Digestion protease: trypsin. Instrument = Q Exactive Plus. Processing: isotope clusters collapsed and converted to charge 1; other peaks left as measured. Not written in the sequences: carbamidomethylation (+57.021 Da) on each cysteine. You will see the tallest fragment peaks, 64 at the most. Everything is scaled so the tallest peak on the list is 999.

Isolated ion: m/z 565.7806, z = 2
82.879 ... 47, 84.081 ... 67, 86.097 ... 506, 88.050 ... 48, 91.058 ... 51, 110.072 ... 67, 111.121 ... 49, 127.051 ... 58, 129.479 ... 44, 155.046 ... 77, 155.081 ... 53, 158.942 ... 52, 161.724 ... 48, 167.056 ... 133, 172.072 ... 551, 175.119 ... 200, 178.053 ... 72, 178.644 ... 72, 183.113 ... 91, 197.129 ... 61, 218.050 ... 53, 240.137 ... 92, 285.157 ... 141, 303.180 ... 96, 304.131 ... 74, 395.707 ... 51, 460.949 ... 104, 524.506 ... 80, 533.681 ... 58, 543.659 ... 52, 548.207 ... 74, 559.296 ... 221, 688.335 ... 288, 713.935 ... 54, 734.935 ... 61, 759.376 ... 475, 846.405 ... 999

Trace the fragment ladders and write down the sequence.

Neutral mass 1129.547 Da (precursor m/z 565.7806, 2+).

y fragments, read from the C-terminus, starting with one water and one proton (19.018):
y1 175.119: +156.101 = R
y2 303.180: +128.061 = Q
y4 559.296: +256.116 = possibly Q + Q
y5 688.335: +129.039 = E
y6 759.376: +71.041 = A
y7 846.405: +87.029 = S
Subtract the last y ion from the whole peptide (MH+): 284.15 = a gap consistent with Q + R

b-ion ladder, read starting at the N-terminus, from a single proton (1.007):
b2 172.072: +171.065 = a gap consistent with G + N
b3 285.157: +113.085 = L/I

Combined: [gap 171.065]LSAE[gap 256.116]QR. These steps give only the mass of each gap. L stands for leucine or isoleucine, which have the same mass.

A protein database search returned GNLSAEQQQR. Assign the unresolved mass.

GN accounts for the 171.065 gap (calc. 171.064).
QQ accounts for the 256.116 gap (calc. 256.117).
Peptide mass: 1129.548 Da (calculated).

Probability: 99%
Labelled peaks: 846.405 y7, 172.072 b2, 86.097 imm. L/I, 759.376 y6, 688.335 y5, 559.296 y4, 175.119 y1, 285.157 b3, 303.180 y2, 155.046 b2-NH3